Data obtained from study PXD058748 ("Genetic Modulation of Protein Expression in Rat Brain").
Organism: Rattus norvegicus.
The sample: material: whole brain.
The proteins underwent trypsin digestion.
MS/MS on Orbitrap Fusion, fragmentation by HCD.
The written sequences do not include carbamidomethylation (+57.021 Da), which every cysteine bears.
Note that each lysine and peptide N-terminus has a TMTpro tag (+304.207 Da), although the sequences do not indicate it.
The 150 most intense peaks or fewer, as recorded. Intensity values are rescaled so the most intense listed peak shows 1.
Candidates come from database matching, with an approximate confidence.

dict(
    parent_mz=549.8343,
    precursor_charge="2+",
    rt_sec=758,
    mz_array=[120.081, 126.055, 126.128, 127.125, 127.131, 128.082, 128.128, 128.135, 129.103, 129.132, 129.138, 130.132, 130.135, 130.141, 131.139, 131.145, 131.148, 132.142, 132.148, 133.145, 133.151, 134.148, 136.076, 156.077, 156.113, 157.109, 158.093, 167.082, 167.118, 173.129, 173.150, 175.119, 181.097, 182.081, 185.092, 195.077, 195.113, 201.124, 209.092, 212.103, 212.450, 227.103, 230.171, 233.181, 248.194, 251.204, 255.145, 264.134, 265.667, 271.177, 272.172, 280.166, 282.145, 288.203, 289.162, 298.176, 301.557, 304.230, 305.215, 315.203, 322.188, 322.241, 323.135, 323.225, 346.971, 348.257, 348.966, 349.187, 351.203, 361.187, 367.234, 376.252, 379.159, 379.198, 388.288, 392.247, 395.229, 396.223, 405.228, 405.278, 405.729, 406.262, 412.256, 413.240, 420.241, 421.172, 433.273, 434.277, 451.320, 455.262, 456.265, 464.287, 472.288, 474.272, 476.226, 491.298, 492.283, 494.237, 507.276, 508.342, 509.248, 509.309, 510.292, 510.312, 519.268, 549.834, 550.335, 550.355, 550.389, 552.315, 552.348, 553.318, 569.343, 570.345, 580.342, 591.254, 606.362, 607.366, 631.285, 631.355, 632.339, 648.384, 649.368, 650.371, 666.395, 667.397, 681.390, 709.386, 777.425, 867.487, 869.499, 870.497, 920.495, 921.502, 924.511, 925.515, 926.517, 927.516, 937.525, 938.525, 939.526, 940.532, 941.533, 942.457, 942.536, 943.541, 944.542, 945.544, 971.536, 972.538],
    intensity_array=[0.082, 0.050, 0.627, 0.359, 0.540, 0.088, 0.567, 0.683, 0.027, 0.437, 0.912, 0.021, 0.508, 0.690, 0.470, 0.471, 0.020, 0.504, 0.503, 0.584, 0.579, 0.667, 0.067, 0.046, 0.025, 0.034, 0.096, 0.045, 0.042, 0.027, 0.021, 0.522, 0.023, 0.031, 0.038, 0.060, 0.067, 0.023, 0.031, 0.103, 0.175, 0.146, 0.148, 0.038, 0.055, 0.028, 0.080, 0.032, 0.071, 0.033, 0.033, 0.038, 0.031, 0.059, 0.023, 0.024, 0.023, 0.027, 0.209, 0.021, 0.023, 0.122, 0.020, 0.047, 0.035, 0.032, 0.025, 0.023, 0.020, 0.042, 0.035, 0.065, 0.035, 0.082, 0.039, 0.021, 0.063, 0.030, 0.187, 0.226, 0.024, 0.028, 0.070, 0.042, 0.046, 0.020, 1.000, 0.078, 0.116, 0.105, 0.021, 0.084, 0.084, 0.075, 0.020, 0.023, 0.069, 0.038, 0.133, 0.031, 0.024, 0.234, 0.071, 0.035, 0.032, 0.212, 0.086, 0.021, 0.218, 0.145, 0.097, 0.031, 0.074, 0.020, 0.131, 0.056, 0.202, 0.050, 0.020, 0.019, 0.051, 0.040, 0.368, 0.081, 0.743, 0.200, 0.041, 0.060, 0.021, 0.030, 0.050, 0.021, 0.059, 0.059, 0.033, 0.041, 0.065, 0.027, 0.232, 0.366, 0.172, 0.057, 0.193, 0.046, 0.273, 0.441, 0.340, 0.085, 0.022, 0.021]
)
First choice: QPPPSIR
Confidence in the match: 0.95
Could also be: none
Precursor mass error: +2.1 ppm | Bonds covered: 5 of 6 | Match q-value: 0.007 | Species: Rattus norvegicus | Observed mass: 1097.654 Da
Marked peaks: reporter ion at 126.128; reporter ion at 127.125; reporter ion at 127.131; reporter ion at 128.128; reporter ion at 128.135; reporter ion at 129.132; reporter ion at 129.138; reporter ion at 130.132; reporter ion at 130.135; reporter ion at 130.141; reporter ion at 131.139; reporter ion at 131.145; reporter ion at 131.148; reporter ion at 132.142; reporter ion at 132.148; reporter ion at 133.145; reporter ion at 133.151; reporter ion at 134.148; y1-18 at 157.109; y1-17 at 158.093; y1 at 175.119; internal PPS-18 at 264.134; y2-17 at 271.177; internal PSI-18 at 280.166; internal PPS at 282.145; y2 at 288.203; internal PSI at 298.176; cleaved tag at 305.215; internal PPPS at 379.198; internal PPSI at 395.229; a1 at 405.278; b1 at 433.273; b1 M+1 at 434.277; y4-17 at 455.262; y4-17 M+1 at 456.265; y4 at 472.288; internal PPPSI at 492.283; prec^2 at 549.834; prec^2 M+1 at 550.335; y5-17 at 552.315; y5-17 M+1 at 553.318; y5 at 569.343; y5 M+1 at 570.345; y6-18 at 648.384; y6-17 at 649.368; y6-17 M+1 at 650.371; y6 at 666.395; y6 M+1 at 667.397